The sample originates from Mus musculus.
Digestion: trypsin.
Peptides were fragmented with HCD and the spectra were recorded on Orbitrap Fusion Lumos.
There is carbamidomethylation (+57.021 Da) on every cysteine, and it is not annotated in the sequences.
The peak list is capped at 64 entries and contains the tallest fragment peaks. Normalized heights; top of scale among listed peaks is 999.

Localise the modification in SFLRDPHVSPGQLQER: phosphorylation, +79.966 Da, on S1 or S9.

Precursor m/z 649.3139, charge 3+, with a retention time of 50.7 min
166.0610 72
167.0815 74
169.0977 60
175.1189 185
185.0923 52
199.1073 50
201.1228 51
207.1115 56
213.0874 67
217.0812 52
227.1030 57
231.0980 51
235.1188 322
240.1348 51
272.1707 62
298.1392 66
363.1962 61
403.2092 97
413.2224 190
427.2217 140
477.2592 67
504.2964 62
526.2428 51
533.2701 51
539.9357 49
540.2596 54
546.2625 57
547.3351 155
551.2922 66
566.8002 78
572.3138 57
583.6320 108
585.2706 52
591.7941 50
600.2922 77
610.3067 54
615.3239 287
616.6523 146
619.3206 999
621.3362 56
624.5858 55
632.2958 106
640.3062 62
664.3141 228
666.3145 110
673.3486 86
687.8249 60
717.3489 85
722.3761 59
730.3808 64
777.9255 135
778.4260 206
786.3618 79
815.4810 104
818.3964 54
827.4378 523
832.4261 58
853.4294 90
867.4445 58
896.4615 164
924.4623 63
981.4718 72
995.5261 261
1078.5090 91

Judged by b_7++ at 427.2217, b_5 at 619.3206 and y_11++ at 664.3141, the fit is to S9 and not to S1. Site: S9. Peptide: SFLRDPHVS(+79.97)PGQLQER.

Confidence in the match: firm
Explained peaks:
b_5	619.3206
y_7	827.4378
PH internal	235.1188
y_11-H3PO4++	615.3239
y_9-H3PO4	995.5261
y_11++	664.3141
y_1	175.1189
y_8-H3PO4	896.4615
prec-H3PO4+++	616.6523
b_7++	427.2217
b_7	853.4294
y_10-H3PO4++	566.8002
DP internal	213.0874
y_6	730.3808
b_4	504.2964
a_2	207.1115
DP-CO internal	185.0923